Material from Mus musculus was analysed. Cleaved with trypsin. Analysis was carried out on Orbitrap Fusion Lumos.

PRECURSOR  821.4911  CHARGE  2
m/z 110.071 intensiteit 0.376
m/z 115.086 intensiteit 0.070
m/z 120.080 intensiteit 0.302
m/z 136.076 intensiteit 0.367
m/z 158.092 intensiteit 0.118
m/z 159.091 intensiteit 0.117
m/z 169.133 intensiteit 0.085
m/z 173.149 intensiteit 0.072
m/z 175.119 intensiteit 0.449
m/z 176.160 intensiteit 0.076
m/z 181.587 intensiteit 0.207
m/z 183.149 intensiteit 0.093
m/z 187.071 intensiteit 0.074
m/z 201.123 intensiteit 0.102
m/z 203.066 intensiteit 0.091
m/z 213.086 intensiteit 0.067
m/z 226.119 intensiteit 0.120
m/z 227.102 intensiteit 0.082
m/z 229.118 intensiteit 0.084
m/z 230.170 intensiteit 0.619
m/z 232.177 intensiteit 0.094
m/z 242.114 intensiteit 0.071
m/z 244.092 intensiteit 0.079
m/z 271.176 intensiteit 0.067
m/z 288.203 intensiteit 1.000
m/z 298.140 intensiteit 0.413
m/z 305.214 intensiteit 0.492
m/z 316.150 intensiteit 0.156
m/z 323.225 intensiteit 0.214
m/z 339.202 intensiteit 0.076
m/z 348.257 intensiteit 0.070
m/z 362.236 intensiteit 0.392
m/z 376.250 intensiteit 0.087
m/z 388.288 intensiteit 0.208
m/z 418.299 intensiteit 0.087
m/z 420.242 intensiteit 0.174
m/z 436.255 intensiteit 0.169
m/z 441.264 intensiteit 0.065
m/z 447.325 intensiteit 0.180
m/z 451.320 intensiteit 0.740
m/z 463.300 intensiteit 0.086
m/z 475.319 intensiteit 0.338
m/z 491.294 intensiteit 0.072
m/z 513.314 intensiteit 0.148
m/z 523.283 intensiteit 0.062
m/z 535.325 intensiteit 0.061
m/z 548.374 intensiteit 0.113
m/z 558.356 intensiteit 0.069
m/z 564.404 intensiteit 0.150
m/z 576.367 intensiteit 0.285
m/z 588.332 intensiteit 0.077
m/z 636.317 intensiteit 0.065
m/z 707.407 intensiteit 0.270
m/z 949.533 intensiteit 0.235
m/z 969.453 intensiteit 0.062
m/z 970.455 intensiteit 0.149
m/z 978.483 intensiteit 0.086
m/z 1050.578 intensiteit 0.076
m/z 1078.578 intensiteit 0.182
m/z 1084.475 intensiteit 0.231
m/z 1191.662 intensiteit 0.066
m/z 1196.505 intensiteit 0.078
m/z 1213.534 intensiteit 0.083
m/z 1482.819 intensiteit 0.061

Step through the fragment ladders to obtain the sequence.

Precursor m/z 821.4911, charge 2+, neutral mass 1640.968 Da.

b ladder, starting at 1.007 for a proton, read from the N-terminus:
b1 362.236: +361.229 = G with the terminal +304.21
b2 475.319: +113.083 = L/I
b3 576.367: +101.048 = T
b4 707.407: +131.040 = M
b6 949.533: +242.126 = possibly E + L/I (order not shown)
b7 1078.578: +129.045 = E
b8 1191.662: +113.084 = L/I
MH+ - H2O - last b ion: 432.30 = K(+304.21)

Result: [+304.2071]-GLTM<gap 242.126>ELK[+304.2071], incomplete where a mass is shown. Read L as L or I.

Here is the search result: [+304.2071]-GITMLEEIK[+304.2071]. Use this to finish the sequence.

LE weighs 242.127, for the gap of 242.126.
The peptide's calculated mass is 1640.967 Da.

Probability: 0.99
Peak annotations:
305.214,intact tag
362.236,b1
447.325,a2
451.320,y1
475.319,b2
548.374,a3
558.356,b3-18
564.404,y2
576.367,b3
707.407,b4
949.533,b6
1050.578,a7
1078.578,b7
1191.662,b8